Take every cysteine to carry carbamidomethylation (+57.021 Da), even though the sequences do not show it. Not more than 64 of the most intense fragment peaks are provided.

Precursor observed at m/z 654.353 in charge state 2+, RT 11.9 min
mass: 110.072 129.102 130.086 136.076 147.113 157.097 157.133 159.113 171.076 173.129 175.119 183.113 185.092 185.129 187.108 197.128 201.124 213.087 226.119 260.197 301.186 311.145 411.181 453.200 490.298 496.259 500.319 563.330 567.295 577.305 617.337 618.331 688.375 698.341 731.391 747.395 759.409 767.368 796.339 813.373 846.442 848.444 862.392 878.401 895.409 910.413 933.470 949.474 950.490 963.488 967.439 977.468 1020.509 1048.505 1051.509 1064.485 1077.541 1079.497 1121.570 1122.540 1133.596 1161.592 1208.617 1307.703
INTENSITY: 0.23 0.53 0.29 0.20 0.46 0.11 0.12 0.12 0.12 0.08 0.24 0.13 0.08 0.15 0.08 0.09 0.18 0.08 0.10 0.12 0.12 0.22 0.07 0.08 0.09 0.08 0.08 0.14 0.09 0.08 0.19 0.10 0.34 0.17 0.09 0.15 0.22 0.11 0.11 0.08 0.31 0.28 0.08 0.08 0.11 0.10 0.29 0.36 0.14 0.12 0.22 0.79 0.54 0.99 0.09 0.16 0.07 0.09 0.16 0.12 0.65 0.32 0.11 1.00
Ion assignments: 147.11 -> y1 | 260.20 -> y2 | 731.39 -> y7 | 1208.62 -> y11 | 187.11 -> b2 | 577.31 -> b5 | 977.47 -> b9 | 1048.51 -> b10 | 1161.59 -> b11 | 129.10 -> y1-H2O | 130.09 -> y1-NH3 | 159.11 -> a2 | 949.47 -> a9 | 1020.51 -> a10 | 1133.60 -> a11 | 1307.70 -> prec | 136.08 -> imm Y
Rank 1: VSYARPSSEAIK
Probability: 99%
Modifications: none
Molecular formula: C57H94N16O19
Matched intensity: 50%
Backbone bonds with an ion: 6 of 11
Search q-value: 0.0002
Source protein: ELAV-like protein 3 isoform X1 (LOC410689, A0A7M7H007)
Residues whose order the peaks leave open: Y3-R5, P6-E9

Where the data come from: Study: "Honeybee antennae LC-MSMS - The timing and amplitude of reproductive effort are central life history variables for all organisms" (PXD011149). The material is from Apis mellifera. The digesting enzyme was trypsin. MS/MS acquired on Q Exactive.